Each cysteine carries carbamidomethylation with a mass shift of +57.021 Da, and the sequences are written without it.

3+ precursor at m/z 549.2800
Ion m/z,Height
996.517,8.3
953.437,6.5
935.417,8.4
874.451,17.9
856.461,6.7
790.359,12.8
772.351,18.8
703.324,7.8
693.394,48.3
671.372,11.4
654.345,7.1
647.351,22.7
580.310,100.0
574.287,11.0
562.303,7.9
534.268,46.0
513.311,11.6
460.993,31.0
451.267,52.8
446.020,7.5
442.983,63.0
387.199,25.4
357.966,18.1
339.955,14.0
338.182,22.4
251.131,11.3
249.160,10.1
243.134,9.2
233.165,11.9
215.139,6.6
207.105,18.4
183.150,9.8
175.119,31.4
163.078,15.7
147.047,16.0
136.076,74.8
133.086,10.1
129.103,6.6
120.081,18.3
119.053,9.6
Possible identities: {"PIFTDESYLELYR": 0.90}
Mods: none; Chemical formula: C77H112N16O24; Calculated monoisotopic mass: 1644.8035 Da; From protein: Exosome complex component 10 (EXOSC10, Q01780); Location: 484-496; Taxon: Homo sapiens; Residues whose order the peaks leave open: P1-D5
Fragment annotation: 120.081 is imm F; 136.076 is imm Y; 175.119 is y1; 183.150 is a2; 215.139 is internal LE-28; 243.134 is internal LE; 338.182 is y2; 451.267 is y3; 562.303 is y4-18; 574.287 is b5; 580.310 is y4; 693.394 is y5; 703.324 is b6; 772.351 is b7-18; 790.359 is b7; 856.461 is y6; 935.417 is b8-18; 953.437 is b8

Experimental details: The sample was prepared from Homo sapiens. Proteins were subjected to digestion with trypsin. The spectra were recorded with HCD fragmentation.